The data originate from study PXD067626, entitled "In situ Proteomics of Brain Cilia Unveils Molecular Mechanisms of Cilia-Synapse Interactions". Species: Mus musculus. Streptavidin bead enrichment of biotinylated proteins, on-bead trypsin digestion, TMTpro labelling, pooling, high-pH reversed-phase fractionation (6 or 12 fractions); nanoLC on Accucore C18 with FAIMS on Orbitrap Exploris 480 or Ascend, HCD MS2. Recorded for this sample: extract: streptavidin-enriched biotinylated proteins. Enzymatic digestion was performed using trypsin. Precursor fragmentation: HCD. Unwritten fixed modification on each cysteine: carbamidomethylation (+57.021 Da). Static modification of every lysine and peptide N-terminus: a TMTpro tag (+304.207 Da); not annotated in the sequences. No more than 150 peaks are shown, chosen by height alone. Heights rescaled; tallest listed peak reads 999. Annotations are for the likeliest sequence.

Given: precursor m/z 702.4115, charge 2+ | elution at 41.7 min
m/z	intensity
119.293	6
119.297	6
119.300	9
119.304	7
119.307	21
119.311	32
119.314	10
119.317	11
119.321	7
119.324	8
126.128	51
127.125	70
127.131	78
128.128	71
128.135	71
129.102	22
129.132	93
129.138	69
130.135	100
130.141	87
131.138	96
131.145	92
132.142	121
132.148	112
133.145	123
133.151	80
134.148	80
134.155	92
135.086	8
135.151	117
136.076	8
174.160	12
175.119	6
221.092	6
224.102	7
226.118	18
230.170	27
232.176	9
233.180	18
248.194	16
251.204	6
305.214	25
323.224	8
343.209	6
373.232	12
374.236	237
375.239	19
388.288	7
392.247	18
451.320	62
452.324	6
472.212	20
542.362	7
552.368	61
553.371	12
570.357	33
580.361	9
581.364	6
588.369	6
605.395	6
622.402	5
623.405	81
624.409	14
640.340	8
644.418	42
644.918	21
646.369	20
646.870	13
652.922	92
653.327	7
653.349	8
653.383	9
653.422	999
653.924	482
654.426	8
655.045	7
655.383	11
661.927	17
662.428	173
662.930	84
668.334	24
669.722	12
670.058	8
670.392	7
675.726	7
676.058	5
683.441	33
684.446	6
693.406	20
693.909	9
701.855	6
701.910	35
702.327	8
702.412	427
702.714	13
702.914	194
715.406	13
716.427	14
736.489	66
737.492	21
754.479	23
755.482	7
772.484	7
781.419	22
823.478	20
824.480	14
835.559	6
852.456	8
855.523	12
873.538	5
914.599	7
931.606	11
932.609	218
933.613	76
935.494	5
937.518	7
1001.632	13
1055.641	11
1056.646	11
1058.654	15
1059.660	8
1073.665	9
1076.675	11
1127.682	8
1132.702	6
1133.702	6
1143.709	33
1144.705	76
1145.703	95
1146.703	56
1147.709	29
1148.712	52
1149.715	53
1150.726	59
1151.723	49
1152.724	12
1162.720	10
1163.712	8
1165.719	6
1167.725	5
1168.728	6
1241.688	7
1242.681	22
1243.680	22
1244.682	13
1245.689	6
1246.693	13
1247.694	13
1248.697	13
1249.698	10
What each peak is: reporter 126.13, reporter 127.13, reporter 127.13, reporter 128.13, reporter 128.14, reporter 129.13, reporter 129.14, reporter 130.14, reporter 130.14, reporter 131.14, reporter 131.15, reporter 132.14, reporter 132.15, reporter 133.15, reporter 133.15, reporter 134.15, reporter 134.16, reporter 135.15, tag ion 305.21, y1 451.32, y1 M+1 452.32, b1 472.21, y2 552.37, y2 M+1 553.37, b3-H3PO4 570.36, y3-H2O 605.40, y3 623.41, y3 M+1 624.41, a3 640.34, prec-H3PO4++ 653.42, prec-H3PO4++ M+1 653.92, prec-H3PO4++ M+2 654.43, b3 668.33, b4-H3PO4 683.44, b4-H3PO4 M+1 684.45, prec-H2O++ 693.41, prec-H2O++ M+1 693.91, prec++ 702.41, prec++ M+1 702.91, y4 736.49, y4 M+1 737.49, b5-H3PO4 754.48, b5-H3PO4 M+1 755.48, b4 781.42, y5 835.56, b5 852.46, b6-H3PO4 855.52, y6-H2O 914.60, y6 932.61, y6 M+1 933.61, b6-H2O 935.49
Interpretation: S(ph)PVLATK
Reliability: 0.99
Also possible: n/a
PTMs: phosphorylation on S1
Elemental formula: C48[13C]14H109N10[15N]4O19P
Precursor mass error: +0.2 ppm
Cleavages seen: 6 of 6
Source protein: Solute carrier family 26 member 6 (Slc26a6, Q8CIW6)
Residues: 751-757
Order not shown by the fragments: none